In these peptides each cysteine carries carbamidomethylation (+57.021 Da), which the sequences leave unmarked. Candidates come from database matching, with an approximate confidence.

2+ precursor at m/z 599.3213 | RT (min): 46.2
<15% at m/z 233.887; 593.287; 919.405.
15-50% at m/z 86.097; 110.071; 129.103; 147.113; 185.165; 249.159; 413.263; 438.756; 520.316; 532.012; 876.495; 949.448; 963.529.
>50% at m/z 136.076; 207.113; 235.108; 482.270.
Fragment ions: 86.097 (immonium L/I), 129.103 (y1-18), 136.076 (immonium Y), 147.113 (y1), 207.113 (a2), 235.108 (b2), 438.756 (y7^2), 482.270 (y8^2), 520.316 (y4), 876.495 (y7), 963.529 (y8)
Peptide call: AYSPMKPLYK (prob. 90%)
PTMs: none; Elemental formula: C57H88N12O14S; Precursor error: +1.4 ppm; Cleavages seen: 4 of 9; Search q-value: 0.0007; Organism: Caenorhabditis elegans; Precursor neutral mass: 1196.628 Da

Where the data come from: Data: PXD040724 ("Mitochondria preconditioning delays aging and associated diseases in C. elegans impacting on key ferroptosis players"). Origin (species): Caenorhabditis elegans. Proteins were cut into peptides with trypsin. Instrument of acquisition: Q Exactive.